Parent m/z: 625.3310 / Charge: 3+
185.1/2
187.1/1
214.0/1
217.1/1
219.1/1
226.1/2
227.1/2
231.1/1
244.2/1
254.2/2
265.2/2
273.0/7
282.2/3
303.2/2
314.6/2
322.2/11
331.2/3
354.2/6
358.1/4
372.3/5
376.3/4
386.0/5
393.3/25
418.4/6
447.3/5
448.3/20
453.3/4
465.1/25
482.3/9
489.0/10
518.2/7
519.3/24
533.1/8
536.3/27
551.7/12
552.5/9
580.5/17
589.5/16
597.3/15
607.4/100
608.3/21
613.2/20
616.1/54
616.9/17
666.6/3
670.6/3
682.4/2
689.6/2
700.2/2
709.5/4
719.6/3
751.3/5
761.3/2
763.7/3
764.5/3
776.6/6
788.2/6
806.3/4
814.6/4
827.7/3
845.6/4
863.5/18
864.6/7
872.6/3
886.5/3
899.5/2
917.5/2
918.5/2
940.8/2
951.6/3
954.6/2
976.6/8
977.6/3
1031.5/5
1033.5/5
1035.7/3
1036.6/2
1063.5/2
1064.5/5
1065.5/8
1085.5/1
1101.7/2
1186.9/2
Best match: FTFGVQALVETTSK[+8.0142]GDR[+10.0083] - 35%; alternatively anything else - 65%
Peaks accounted for:
y2-H2O: 282.2
b4: 453.3
b9²⁺: 482.3
y5: 580.5
b11²⁺: 597.3
y7-H2O: 764.5
b15²⁺: 788.2
b16²⁺: 845.6

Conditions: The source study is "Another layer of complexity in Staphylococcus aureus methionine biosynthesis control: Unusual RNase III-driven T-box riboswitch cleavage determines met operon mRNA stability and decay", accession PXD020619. Organism(s): Staphylococcus aureus subsp. aureus str. Newman. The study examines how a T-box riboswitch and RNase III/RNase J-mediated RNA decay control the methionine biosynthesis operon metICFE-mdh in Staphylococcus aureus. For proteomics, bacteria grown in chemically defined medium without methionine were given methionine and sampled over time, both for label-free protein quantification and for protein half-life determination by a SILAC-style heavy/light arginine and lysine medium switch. Conditions of this sample: strain: Newman; material: cells; medium: chemically defined medium without methionine; treatment: methionine addition after methionine deprivation; dose: 10 mM methionine. Digestion of the proteins employed trypsin. Fragment m/z values are accurate only to about 0.5.